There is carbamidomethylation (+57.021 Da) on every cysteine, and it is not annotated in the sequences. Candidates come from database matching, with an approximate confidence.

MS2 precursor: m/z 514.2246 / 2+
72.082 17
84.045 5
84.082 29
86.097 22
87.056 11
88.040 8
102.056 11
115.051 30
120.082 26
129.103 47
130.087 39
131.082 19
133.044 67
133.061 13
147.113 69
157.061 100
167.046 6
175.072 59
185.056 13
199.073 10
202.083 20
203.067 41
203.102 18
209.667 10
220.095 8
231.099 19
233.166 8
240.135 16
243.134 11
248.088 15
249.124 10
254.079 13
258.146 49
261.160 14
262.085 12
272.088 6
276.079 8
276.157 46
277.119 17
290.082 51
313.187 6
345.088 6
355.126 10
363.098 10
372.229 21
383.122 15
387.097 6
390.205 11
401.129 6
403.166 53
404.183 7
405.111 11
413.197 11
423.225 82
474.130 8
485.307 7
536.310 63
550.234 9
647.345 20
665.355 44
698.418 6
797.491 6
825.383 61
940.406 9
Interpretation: SN(deam)CELFEK 99%
Modifications: deamidation on N2
Elemental formula: C43H66N10O17S
Error: +1.8 ppm
Intensity explained: 71%
Cleavages seen: 7 of 7
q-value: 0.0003
Measured neutral mass: 1026.435 Da
Matched peaks:
- E-H2O immonium, 84.045
- K-NH3 immonium, 84.082
- L/I immonium, 86.097
- E immonium, 102.056
- F immonium, 120.082
- y1-H2O, 129.103
- y1-NH3, 130.087
- C(cam) immonium, 133.044
- y1, 147.113
- a2, 175.072
- b2-H2O, 185.056
- b2, 203.067
- int. LF-CO, 233.166
- int. EL, 243.134
- int. FE-CO, 249.124
- y2-H2O, 258.146
- int. LF, 261.160
- int. CE-CO, 262.085
- y2, 276.157
- int. FE, 277.119
- int. CE, 290.082
- b3-H2O, 345.088
- b3, 363.098
- int. N(deam)CE-H2O, 387.097
- int. ELF, 390.205
- int. CEL, 403.166
- int. N(deam)CE, 405.111
- y6++, 413.197
- y3, 423.225
- b4-H2O, 474.130
- y4, 536.310
- int. CELF, 550.234
- y5-H2O, 647.345
- y5, 665.355
- y6, 825.383
- y7, 940.406

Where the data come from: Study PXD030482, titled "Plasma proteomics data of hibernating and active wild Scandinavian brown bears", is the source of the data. The sample analysed here came from Ursus arctos arctos. The sample: material: blood plasma (EDTA); extract: 50K MWCO filter permeate. Proteins were digested with trypsin. Note that the data were acquired on Q Exactive HF with HCD fragmentation.